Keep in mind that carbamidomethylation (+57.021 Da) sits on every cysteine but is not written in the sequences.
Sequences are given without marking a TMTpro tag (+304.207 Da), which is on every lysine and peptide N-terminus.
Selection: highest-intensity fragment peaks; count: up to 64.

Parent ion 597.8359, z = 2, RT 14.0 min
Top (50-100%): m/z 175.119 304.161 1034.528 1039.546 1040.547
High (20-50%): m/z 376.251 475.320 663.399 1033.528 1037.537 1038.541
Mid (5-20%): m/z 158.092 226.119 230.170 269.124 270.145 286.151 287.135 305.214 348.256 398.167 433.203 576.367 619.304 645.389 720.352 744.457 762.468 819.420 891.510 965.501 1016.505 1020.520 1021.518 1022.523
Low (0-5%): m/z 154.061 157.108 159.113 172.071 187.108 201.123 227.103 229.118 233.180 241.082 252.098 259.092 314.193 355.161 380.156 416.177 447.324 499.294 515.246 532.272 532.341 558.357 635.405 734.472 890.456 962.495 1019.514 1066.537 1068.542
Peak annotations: y1 175.119 | y2 304.161 | y3 433.203 | y4 532.272 | y5 619.304 | y6 720.352 | y7 819.420 | b1 376.251 | b2 475.320 | b3 576.367 | b4 663.399 | b5 762.468 | b6 891.510 | y1-H2O 157.108 | y1-NH3 158.092 | y2-H2O 286.151 | y2-NH3 287.135 | y3-NH3 416.177 | y4-NH3 515.246 | b3-H2O 558.357 | b4-H2O 645.389 | b5-H2O 744.457 | a1 348.256 | a2 447.324 | a4 635.405 | a5 734.472 | int SV-CO 159.113 | int SV 187.108 | int VT 201.123 | int VE 229.118 | int EE-H2O 241.082 | int EE 259.092 | cleaved tag 305.214
Top hit: AVTSVEER
Confidence: 99%
Mods: only the fixed ones
Formula: C44[13C]7H88N12[15N]2O18
Error: -0.3 ppm
Explained intensity: 55%
Bonds covered: 7 of 7
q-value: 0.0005
Protein match: A-kinase anchor protein 12 (Akap12, Q5QD51)
Position in protein: 882-889
Stretches of unproven order: none

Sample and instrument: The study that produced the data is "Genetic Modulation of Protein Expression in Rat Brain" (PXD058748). The sample under study is from Rattus norvegicus. enzyme=trypsin. Acquisition: HCD on Orbitrap Fusion.